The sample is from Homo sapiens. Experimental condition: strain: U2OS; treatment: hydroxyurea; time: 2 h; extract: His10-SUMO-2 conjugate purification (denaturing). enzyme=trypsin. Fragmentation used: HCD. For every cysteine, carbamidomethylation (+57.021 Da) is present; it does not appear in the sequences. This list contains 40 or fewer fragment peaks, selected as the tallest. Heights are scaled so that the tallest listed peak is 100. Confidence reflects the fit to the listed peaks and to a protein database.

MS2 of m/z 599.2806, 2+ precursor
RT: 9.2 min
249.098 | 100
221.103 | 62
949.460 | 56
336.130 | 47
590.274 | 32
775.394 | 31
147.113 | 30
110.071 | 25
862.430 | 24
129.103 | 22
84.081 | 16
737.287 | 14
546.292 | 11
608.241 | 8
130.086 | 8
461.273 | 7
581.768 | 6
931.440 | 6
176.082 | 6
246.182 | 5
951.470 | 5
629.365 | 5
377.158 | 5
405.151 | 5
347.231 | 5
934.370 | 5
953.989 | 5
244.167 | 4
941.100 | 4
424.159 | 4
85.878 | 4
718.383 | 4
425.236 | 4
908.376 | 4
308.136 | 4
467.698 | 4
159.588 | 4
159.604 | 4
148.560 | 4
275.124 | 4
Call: [-17.0265]-QHSSGQENTVK
How sure: 0.99
Alternative assignments: none found
PTMs: cyclisation to pyroglutamate on the N-terminus | Elemental formula: C48H76N16O20 | Calculated mass: 1196.5422 Da | Mass error: +3.7 ppm | Share of listed intensity explained: 86% | Cleavages seen: 9 of 10 | Protein: Zinc finger protein Rlf (RLF, Q13129) | Organism: Homo sapiens | Observed mass: 1196.547 Da | Order taken from the database: Q1-H2
Interpreted peaks:
| m/z | ion |
|---|---|
| 84.081 | imm(K-NH3) |
| 110.071 | imm(H) |
| 129.103 | y1-H2O |
| 130.086 | y1-NH3 |
| 147.113 | y1 |
| 221.103 | a2 |
| 246.182 | y2 |
| 249.098 | b2 |
| 308.136 | a3 |
| 336.130 | b3 |
| 347.231 | y3 |
| 405.151 | b4-H2O |
| 461.273 | y4 |
| 590.274 | precursor-H2O²⁺ |
| 608.241 | b6 |
| 718.383 | y6 |
| 737.287 | b7 |
| 775.394 | y7 |
| 862.430 | y8 |
| 931.440 | y9-H2O |
| 934.370 | b9-H2O |
| 949.460 | y9 |